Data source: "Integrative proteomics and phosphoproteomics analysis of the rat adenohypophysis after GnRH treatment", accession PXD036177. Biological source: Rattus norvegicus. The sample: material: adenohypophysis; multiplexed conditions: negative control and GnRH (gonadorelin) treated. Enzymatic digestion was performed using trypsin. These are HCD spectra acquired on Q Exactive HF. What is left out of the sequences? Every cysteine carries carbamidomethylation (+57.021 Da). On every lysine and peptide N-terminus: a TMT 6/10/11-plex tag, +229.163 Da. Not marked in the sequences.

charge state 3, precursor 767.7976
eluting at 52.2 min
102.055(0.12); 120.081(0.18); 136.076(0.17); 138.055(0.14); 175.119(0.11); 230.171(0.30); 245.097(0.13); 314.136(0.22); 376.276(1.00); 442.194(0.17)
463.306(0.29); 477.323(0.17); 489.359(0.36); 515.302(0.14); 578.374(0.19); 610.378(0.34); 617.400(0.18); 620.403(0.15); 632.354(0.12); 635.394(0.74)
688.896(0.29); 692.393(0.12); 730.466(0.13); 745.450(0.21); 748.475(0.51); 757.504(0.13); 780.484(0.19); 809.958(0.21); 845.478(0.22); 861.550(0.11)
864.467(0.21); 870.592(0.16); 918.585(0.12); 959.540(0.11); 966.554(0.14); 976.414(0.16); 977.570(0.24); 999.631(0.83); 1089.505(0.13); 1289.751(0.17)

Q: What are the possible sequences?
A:
- ILLSTLEPTDAGILGTTK, probability 0.99

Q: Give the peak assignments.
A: 376.276 is y1, 999.631 is b7, 635.394 is y4, 748.475 is y5, 230.171 is tag ion, 314.136 is internal PTD, 578.374 is y3, 477.323 is y2, 442.194 is internal PTDAG, 870.592 is b6, 757.504 is b5, 730.466 is y5-H2O, 102.055 is E immonium, 918.585 is y7, 861.550 is y6